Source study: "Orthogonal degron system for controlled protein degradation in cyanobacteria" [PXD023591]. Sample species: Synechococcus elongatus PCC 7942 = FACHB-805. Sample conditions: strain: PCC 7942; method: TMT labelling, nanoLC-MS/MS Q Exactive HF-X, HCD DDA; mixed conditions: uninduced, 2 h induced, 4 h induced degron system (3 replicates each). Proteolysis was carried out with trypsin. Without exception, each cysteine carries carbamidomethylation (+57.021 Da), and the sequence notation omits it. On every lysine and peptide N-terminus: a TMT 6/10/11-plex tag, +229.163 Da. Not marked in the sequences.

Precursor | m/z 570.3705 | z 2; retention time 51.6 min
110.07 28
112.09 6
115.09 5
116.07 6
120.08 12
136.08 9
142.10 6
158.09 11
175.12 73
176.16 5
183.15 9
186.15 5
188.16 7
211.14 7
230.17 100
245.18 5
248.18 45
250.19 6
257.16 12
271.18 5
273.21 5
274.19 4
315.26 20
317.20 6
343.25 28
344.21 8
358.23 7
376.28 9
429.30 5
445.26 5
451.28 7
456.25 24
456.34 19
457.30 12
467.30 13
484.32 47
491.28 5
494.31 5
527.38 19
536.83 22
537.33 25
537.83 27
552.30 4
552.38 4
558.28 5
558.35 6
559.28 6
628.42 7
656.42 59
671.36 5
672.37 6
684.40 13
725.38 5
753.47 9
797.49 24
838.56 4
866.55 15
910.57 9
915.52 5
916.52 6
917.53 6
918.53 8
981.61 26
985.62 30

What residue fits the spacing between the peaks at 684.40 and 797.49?
The residue mass of leucine or isoleucine (L/I) is 113.08, which matches the gap of 113.09.

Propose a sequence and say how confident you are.
IIAEPIVR (confidence 99%)

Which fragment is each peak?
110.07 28 none
112.09 6 immonium R-NH3
115.09 5 none
116.07 6 none
120.08 12 none
136.08 9 none
142.10 6 none
158.09 11 y1-NH3
175.12 73 y1
176.16 5 none
183.15 9 none
186.15 5 none
188.16 7 none
211.14 7 none
230.17 100 tag ion
245.18 5 none
248.18 45 none
250.19 6 none
257.16 12 y2-NH3
271.18 5 none
273.21 5 none
274.19 4 y2
315.26 20 a1
317.20 6 none
343.25 28 b1
344.21 8 none
358.23 7 none
376.28 9 none
429.30 5 none
445.26 5 none
451.28 7 none
456.25 24 none
456.34 19 b2
457.30 12 none
467.30 13 y4-NH3
484.32 47 y4
491.28 5 none
494.31 5 none
527.38 19 b3
536.83 22 none
537.33 25 none
537.83 27 none
552.30 4 none
552.38 4 none
558.28 5 none
558.35 6 none
559.28 6 none
628.42 7 a4
656.42 59 b4
671.36 5 none
672.37 6 none
684.40 13 y6
725.38 5 none
753.47 9 b5
797.49 24 y7
838.56 4 a6
866.55 15 b6
910.57 9 none
915.52 5 none
916.52 6 none
917.53 6 none
918.53 8 none
981.61 26 none
985.62 30 none